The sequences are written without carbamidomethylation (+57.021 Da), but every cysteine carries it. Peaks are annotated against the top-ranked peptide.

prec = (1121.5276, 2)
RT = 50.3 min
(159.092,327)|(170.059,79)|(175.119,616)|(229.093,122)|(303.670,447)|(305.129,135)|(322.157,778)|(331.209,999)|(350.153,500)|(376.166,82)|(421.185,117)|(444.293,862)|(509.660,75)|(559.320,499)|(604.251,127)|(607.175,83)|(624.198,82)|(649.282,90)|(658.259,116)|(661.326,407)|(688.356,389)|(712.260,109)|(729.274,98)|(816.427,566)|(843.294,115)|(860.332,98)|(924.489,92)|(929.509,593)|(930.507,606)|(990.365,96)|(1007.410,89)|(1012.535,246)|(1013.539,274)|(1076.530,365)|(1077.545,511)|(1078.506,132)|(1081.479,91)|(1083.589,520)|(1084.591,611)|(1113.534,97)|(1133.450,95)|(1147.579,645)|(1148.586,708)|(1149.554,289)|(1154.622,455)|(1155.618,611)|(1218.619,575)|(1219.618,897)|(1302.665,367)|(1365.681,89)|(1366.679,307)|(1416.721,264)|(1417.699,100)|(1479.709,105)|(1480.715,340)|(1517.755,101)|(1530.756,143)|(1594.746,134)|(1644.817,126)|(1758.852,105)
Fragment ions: 159.092 -> Imm-W, 175.119 -> y1, 229.093 -> int(NN), 322.157 -> a2, 331.209 -> y3, 350.153 -> b2, 421.185 -> b3, 444.293 -> y4, 559.320 -> y5, 649.282 -> b5, 688.356 -> y6, 816.427 -> y7, 860.332 -> b7-NH3, 929.509 -> y8, 930.507 -> y8+i, 1007.410 -> b8-NH3, 1076.530 -> y9, 1147.579 -> y10, 1148.586 -> y10+i, 1154.622 -> y11-CH4SO, 1155.618 -> y11-CH4SO+i, 1218.619 -> y11, 1365.681 -> y12, 1479.709 -> y13
Best candidate: WYANNNNFAAM[Oxidation]LQEDIGVR - high
Mods: oxidation on M11
Chemical formula: C98H144N28O31S
Calculated mass: 2241.0273 Da
Share of listed intensity explained: 58%
Backbone bonds with an ion: 15 of 18
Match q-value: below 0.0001
Protein: Small ribosomal subunit protein uS3 (rpsC, A0A081V0Y0)
Measured neutral mass: 2241.041 Da
Residues whose order the peaks leave open: W1-Y2, G17-V18

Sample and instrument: Sampled organism(s): Burkholderia sp. H5.7(2011). Experimental condition: strain: SRS-46; genome: SAMN08567954; material: cells; treatment: untreated (no uranium); dose: 0 µM uranium; time: 1 day; medium: 4 M medium with 0.04% yeast extract. Digestion was done with trypsin. MS/MS acquired on Q Exactive.